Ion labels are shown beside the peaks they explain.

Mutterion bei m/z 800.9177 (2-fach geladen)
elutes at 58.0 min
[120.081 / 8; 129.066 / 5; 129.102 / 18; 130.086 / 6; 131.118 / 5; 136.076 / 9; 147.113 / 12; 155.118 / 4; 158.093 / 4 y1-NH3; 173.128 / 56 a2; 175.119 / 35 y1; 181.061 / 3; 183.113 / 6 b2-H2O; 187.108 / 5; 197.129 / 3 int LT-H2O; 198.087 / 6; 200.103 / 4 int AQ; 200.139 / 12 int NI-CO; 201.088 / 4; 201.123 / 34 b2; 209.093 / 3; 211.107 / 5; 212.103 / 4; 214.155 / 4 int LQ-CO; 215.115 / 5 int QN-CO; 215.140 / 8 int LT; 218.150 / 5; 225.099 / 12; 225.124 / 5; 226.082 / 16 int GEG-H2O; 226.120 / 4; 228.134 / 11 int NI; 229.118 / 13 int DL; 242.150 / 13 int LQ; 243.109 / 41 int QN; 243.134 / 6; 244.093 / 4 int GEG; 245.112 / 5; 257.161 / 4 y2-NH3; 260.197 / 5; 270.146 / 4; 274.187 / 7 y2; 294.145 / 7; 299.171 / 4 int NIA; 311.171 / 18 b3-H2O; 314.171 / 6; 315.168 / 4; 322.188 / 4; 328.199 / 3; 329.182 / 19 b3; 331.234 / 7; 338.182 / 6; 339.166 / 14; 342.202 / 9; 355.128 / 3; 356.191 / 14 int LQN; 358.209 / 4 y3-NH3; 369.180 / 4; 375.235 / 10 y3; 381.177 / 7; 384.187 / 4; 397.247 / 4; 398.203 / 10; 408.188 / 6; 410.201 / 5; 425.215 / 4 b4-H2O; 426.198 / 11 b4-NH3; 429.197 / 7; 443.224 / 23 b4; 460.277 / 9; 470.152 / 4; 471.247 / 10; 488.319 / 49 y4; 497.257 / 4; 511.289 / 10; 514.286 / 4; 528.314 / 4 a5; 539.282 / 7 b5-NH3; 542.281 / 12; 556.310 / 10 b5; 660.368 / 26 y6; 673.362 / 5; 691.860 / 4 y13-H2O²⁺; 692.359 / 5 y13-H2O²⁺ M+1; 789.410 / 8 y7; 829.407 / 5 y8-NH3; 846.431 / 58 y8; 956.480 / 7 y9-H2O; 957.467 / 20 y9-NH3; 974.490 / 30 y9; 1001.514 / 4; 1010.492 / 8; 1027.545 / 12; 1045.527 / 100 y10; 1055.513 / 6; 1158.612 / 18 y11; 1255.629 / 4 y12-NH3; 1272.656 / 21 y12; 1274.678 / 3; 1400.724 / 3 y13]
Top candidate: SLQNIAQGEGDLTVR
Conf.: secure, 99%
Close rivals: none in contention
PTMs: none
Elemental formula: C66H113N21O25
Bonds covered: 12 of 14

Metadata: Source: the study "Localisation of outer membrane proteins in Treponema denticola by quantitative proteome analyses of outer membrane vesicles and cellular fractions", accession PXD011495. The origin of the sample is Treponema denticola ATCC 35405. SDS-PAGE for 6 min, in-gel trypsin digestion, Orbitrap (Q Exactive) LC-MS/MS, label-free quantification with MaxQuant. Conditions of this sample: strain: ATCC 35405. The protease used was trypsin. For these measurements the instrument was Q Exactive.